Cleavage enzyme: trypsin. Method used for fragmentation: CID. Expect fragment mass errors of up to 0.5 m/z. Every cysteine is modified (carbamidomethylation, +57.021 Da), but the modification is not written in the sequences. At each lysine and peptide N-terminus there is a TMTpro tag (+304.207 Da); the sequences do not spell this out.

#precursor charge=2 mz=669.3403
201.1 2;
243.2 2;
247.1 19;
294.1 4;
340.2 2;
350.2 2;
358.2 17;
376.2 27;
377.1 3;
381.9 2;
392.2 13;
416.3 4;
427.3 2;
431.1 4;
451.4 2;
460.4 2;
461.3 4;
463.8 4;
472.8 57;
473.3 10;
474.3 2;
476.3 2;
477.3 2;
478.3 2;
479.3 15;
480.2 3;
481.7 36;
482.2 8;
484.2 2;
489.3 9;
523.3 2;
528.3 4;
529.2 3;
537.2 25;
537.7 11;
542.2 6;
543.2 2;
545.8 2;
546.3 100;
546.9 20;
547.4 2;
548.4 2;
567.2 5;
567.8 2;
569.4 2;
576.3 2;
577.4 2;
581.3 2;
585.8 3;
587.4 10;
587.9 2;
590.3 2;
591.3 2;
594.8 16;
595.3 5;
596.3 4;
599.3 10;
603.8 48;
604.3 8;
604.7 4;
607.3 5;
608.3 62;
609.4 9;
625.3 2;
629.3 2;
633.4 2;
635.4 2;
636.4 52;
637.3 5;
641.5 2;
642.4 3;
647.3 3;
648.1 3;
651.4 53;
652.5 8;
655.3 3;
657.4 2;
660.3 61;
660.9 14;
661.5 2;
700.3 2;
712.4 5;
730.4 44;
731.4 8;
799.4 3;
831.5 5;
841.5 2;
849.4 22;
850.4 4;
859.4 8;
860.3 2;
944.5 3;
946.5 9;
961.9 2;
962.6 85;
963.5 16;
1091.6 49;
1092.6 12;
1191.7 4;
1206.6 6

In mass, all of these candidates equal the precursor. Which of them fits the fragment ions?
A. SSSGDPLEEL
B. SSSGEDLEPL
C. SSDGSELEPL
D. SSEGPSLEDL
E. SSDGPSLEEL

Candidate D. Tally of matched b and y ions: 5 for A, 6 for B, 8 for C, 14 for D and 8 for E.

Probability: 0.99
Assigned peaks: y2 at 247.1, y3-H2O at 358.2, y3 at 376.2, y3 isotope at 377.1, b1 at 392.2, a2 at 451.4, b2-H2O at 461.3, b2 at 479.3, b2 isotope at 480.2, y4 at 489.3, y5 at 576.3, b3-H2O at 590.3, b3 at 608.3, b3 isotope at 609.4, b4-H2O at 647.3, y6-H2O at 655.3, precursor-H2O++ at 660.3, y7-H2O at 712.4, y7 at 730.4, y7 isotope at 731.4, b6-H2O at 831.5, b6 at 849.4, b6 isotope at 850.4, y8 at 859.4, y8 isotope at 860.3, b7-H2O at 944.5, y9 at 946.5, b7 at 962.6, b7 isotope at 963.5, b8 at 1091.6, b8 isotope at 1092.6, b9 at 1206.6